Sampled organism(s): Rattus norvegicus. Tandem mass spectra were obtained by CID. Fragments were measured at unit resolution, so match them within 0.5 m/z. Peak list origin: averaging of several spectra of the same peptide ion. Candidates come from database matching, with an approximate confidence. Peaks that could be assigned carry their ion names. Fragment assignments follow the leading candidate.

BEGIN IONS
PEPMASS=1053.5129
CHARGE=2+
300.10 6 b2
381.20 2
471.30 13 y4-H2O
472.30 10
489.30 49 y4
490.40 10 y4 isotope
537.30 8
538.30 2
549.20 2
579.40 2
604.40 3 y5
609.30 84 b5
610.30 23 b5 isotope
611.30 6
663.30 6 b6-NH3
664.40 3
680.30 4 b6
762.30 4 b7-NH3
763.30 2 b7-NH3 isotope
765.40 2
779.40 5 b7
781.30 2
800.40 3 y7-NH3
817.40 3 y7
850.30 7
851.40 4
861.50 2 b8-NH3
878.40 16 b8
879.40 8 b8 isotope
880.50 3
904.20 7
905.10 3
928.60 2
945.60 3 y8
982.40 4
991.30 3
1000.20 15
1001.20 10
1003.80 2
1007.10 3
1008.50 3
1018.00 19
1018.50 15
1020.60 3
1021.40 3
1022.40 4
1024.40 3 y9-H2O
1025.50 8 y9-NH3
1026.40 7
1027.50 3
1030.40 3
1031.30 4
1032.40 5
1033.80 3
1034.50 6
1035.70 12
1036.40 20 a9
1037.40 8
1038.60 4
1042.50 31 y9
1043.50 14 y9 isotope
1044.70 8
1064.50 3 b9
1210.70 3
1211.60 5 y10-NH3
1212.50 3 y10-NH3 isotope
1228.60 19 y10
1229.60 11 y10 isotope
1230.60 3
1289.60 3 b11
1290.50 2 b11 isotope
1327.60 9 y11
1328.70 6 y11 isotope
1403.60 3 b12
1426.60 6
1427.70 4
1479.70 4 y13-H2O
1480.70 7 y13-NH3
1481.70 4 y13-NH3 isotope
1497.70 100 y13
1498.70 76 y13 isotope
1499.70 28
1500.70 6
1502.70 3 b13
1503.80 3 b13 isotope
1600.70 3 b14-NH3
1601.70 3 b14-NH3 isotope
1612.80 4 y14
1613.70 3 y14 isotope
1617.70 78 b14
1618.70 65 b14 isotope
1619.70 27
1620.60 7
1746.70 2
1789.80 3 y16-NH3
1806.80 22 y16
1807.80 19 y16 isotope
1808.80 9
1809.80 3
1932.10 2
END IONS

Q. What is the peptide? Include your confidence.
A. C(pyrocam)RPPDAVVWPQNVDQVSR
Match probability: 99%

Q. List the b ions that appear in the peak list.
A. b2, b5, b6, b7, b8, b9, b11, b12, b13 and b14.

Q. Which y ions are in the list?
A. y4, y5, y7, y8, y9, y10, y11, y13, y14 and y16.

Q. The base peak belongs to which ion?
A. m/z 1497.70 = y13; the last 13 residues (AVVWPQNVDQVSR), charge 1+.

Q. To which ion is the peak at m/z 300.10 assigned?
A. Ion: b2. m/z: 300.10. Corresponds to the first 2 residues (CR), charge 1+.